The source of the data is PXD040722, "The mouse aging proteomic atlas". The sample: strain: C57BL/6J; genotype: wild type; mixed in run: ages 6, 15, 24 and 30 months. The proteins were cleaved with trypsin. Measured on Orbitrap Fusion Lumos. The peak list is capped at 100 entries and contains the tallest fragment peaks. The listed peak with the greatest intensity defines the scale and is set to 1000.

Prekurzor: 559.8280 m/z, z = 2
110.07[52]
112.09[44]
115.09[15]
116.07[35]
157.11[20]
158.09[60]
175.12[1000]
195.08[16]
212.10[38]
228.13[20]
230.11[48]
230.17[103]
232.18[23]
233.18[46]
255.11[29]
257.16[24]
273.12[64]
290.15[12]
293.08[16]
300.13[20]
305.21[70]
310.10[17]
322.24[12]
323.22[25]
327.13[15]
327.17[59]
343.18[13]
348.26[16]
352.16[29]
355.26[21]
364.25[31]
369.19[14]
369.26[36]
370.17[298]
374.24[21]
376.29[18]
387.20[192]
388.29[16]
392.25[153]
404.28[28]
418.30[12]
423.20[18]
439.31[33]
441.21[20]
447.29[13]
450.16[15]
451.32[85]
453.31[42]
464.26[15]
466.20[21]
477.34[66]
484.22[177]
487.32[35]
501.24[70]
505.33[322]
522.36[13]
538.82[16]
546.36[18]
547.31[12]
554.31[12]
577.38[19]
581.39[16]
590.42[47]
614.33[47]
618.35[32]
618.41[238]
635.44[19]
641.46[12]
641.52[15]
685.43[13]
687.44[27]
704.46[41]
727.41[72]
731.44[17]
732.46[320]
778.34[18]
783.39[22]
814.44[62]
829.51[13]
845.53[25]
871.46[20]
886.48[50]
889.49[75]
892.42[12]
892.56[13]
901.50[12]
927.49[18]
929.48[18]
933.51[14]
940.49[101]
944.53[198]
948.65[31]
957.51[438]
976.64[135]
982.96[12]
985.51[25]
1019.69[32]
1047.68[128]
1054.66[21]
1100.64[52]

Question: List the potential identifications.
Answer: {"(tmtpro)-SLINPDR": "99%"}

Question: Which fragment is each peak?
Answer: 112.09 is immonium R-NH3 | 157.11 is y1-H2O+ | 158.09 is y1-NH3+ | 175.12 is y1+ | 212.10 is NP internal | 228.13 is IN internal | 273.12 is y2-NH3+ | 290.15 is y2+ | 305.21 is tag ion | 327.13 is NPD internal | 364.25 is a1+ | 369.19 is y3-H2O+ | 370.17 is y3-NH3+ | 387.20 is y3+ | 392.25 is b1+ | 477.34 is a2+ | 484.22 is y4-NH3+ | 487.32 is b2-H2O+ | 501.24 is y4+ | 505.33 is b2+ | 590.42 is a3+ | 614.33 is y5+ | 618.41 is b3+ | 704.46 is a4+ | 727.41 is y6+ | 732.46 is b4+ | 829.51 is b5+ | 944.53 is b6+